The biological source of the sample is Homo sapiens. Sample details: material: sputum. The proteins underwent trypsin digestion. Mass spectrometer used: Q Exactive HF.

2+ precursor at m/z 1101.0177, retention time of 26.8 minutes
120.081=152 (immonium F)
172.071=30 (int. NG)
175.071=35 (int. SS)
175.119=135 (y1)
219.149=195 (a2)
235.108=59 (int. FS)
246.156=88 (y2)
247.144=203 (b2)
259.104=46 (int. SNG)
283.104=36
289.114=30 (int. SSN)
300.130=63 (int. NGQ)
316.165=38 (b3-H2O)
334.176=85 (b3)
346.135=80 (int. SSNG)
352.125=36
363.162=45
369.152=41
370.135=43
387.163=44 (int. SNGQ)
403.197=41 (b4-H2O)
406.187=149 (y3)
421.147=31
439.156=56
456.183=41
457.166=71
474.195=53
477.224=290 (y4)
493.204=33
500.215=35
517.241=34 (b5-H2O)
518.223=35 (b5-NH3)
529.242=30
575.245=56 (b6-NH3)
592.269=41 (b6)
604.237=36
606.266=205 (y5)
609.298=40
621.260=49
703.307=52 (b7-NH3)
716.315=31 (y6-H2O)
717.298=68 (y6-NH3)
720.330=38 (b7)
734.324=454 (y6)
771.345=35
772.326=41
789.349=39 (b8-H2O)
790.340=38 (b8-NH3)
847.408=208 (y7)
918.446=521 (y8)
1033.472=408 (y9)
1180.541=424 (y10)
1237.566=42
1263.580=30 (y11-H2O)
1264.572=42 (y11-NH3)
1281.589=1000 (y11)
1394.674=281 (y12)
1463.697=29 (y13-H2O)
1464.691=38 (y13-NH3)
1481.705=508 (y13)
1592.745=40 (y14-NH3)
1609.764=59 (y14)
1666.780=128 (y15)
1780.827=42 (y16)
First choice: VFSSNGQSITFDAIQEAC[+57.0215]AR
Assignment confidence: very strong, 99%
Alternatives: nothing close
Modified residues: carbamidomethylation on C18 | Formula: C93H145N27O33S | Precursor mass error: -0.5 ppm | Bonds covered: 18 of 19 | Order taken from the database: V1-F2